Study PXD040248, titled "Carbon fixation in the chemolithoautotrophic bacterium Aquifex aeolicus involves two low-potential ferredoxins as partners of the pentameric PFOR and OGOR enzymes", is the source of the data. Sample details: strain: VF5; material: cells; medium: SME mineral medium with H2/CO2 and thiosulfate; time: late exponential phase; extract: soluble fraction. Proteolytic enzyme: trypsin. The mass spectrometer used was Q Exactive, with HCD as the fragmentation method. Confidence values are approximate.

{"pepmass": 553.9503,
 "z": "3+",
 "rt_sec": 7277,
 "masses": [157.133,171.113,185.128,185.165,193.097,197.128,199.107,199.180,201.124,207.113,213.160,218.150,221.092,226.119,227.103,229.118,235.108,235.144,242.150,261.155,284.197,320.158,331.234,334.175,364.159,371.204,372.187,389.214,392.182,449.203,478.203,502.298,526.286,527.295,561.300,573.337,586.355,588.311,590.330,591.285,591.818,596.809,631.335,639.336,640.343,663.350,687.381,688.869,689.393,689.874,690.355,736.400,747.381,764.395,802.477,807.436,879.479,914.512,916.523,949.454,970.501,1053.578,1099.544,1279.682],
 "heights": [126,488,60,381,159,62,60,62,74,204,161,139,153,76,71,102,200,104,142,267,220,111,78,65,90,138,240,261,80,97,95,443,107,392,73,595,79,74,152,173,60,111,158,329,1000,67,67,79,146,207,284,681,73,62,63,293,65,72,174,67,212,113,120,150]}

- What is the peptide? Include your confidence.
  1) GAIGYVEYAYAIQNK (0.99)

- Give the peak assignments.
  y2 at 261.16, y3 at 389.21, y4 at 502.30, y5 at 573.34, y6 at 736.40, y7 at 807.44, y8 at 970.50, y9 at 1099.54, b3 at 242.15, b6 at 561.30, y3-18 at 371.20, y3-17 at 372.19, int(GYV) at 320.16, int(IGY) at 334.18, int(YVE) at 392.18, int(GYVE) at 449.20

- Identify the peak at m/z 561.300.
  At m/z 561.300 the ion is b6, which denotes the first 6 residues (GAIGYV), charge 1+.

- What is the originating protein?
  Phosphate-binding protein (pstS, O67815), residues 210 to 224.

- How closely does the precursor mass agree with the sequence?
  With a calculated m/z of 553.9508, the error comes to -0.8 ppm.

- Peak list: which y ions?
  y2, y3, y4, y5, y6, y7, y8 and y9.